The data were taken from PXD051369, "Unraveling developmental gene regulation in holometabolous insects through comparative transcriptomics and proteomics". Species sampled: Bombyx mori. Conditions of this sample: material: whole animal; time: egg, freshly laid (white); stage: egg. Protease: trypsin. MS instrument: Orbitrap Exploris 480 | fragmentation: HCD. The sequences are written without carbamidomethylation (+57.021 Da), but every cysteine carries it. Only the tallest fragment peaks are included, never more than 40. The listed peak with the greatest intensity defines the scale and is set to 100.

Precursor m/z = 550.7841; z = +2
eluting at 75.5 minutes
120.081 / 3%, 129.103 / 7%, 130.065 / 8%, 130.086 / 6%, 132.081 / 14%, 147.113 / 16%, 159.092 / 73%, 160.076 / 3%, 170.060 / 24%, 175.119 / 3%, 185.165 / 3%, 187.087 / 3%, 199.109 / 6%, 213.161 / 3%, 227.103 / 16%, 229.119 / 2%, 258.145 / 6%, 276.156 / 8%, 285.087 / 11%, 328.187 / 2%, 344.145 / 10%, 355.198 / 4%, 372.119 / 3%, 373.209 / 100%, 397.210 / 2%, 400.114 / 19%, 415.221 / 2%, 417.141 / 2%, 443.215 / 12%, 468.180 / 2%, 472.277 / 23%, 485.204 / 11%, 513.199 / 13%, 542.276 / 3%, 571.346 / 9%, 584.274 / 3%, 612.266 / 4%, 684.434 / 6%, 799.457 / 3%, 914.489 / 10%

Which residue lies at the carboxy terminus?
Lysine, written K.

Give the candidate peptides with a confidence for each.
WN[+0.9840]DLVVPEK 99%

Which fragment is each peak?
  373.209 y3
  159.092 immonium W
  472.277 y4
  400.114 b3-NH3
  227.103 int PE
  147.113 y1
  513.199 b4-NH3
  443.215 int N[+0.9840]DLV
  285.087 b2-NH3
  914.489 y8
  344.145 int N[+0.9840]DL
  571.346 y5
  276.156 y2
  129.103 y1-H2O
  684.434 y6
  130.086 y1-NH3
  199.109 int PE-CO
  258.145 y2-H2O
  355.198 y3-H2O
  612.266 b5-NH3
  213.161 int LV
  185.165 int LV-CO
  799.457 y7
  542.276 parent-NH3^2+
  229.119 int DL
  417.141 b3
  328.187 int DLV

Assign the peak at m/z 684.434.
It is y6 at m/z 684.434: the last 6 residues (LVVPEK), charge 1+.

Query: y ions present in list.
y1, y2, y3, y4, y5, y6, y7 and y8.